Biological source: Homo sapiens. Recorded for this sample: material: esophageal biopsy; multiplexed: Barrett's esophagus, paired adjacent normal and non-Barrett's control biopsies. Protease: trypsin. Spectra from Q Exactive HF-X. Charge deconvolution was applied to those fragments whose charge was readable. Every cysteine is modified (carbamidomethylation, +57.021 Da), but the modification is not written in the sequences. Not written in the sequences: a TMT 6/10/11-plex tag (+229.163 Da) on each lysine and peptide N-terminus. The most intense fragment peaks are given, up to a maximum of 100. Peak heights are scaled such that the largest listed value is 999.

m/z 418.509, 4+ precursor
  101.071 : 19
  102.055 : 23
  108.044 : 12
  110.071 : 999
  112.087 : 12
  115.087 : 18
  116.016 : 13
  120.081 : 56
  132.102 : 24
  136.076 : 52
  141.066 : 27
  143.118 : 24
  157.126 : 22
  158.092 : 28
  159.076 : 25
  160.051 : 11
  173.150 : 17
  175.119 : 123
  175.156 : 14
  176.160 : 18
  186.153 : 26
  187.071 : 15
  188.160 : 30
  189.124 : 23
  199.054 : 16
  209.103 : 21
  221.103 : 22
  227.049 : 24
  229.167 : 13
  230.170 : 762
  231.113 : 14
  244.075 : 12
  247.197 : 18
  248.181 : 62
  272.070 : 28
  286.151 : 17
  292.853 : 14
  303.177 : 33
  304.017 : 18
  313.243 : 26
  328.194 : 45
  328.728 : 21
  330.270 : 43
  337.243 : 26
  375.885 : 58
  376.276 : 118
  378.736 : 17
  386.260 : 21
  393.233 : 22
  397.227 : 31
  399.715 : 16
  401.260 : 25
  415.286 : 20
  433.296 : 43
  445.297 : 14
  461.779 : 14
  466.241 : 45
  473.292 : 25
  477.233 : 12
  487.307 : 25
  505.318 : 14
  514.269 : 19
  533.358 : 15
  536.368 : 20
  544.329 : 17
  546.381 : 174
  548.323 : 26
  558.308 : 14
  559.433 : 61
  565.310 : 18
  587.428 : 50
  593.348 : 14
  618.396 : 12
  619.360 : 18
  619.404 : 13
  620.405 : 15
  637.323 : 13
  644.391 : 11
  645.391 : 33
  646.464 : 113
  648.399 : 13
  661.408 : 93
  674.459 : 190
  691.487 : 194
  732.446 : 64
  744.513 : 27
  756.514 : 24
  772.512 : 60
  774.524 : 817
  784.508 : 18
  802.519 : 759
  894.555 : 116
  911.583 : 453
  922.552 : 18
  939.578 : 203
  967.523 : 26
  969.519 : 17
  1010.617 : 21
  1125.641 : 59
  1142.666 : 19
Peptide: KSQHADKGL (99%)
Modified residues: only the fixed ones
Calculated monoisotopic mass: 1670.0084 Da
Explained intensity: 71%
Cleavages seen: 8 of 8
Protein match: Thioredoxin-related transmembrane protein 4 (TMX4, Q9H1E5)
Location: 341-349
Organism: Homo sapiens
Matched peaks: 101.071 -> imm. Q, 110.071 -> imm. H, 132.102 -> y1, 159.076 -> int AD-CO, 187.071 -> int AD, 189.124 -> y2, 209.103 -> int HA, 230.170 -> tag ion, 328.728 -> b2-H2O^2+, 375.885 -> b6^3+, 415.286 -> int KG, 445.297 -> int DK-CO, 461.779 -> b4-NH3^2+, 473.292 -> int DK, 544.329 -> int ADK, 546.381 -> y3, 559.433 -> a1, 587.428 -> b1, 646.464 -> a2, 661.408 -> y4, 674.459 -> b2, 732.446 -> y5, 774.524 -> a3, 784.508 -> b3-H2O, 802.519 -> b3, 911.583 -> a4, 922.552 -> b4-NH3, 939.578 -> b4, 1010.617 -> b5, 1125.641 -> b6